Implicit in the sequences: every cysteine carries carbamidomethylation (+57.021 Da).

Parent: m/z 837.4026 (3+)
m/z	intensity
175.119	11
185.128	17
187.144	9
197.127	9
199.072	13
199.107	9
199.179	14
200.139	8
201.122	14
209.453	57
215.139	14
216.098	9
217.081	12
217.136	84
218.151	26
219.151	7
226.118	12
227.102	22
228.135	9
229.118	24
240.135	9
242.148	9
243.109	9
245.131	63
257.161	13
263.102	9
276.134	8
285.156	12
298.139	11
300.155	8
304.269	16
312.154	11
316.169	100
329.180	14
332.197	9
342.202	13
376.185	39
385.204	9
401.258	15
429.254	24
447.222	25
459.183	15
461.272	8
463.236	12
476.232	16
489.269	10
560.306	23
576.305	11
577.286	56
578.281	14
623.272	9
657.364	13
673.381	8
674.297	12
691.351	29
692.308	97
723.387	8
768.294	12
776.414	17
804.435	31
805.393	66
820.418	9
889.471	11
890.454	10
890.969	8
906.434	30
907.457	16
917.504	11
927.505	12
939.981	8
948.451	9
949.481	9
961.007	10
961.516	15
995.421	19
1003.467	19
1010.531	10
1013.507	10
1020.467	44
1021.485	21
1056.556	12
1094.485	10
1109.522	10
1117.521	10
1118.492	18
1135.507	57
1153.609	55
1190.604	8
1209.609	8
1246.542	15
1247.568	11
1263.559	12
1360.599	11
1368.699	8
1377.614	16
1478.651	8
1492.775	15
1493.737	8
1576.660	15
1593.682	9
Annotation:
218.15: y(2)
476.23: y(4)
577.29: y(5)
692.31: y(6)
805.39: y(7)
906.43: y(8)
1020.47: y(9)
1135.51: y(10)
1263.56: y(11)
1377.61: y(12)
1478.65: y(13)
1593.68: y(14)
245.13: b(2)
316.17: b(3)
429.25: b(4)
691.35: b(6)
804.44: b(7)
917.50: b(8)
200.14: y(2)-18
201.12: y(2)-17
329.18: y(3)-18
674.30: y(6)-18
1003.47: y(9)-17
1117.52: y(10)-18
1118.49: y(10)-17
1246.54: y(11)-17
623.27: y(11)-18^2
1360.60: y(12)-17
1576.66: y(14)-17
217.14: a(2)
401.26: a(4)
185.13: internal LA
187.14: internal TI-28
197.13: internal TI-18
199.07: internal DT-18
215.14: internal TI
216.10: internal TN
217.08: internal DT
229.12: internal DL
243.11: internal NQ
263.10: internal FD
332.20: internal ALF
342.20: internal DLI
376.19: internal LFD
447.22: internal ALFD
459.18: internal DTNQ
489.27: internal LFDL
Rank 1: MLALFDLIDTNQDNTIDTEEAK (high)
Modifications: none | Precursor mass error: -1.4 ppm | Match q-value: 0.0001

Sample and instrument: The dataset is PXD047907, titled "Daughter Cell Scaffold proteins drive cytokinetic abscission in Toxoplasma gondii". The biological material was derived from Toxoplasma gondii GT1. Sample conditions: material: tachyzoites. The peptides come from proteins digested with trypsin. Mass spectrometer used: Q Exactive.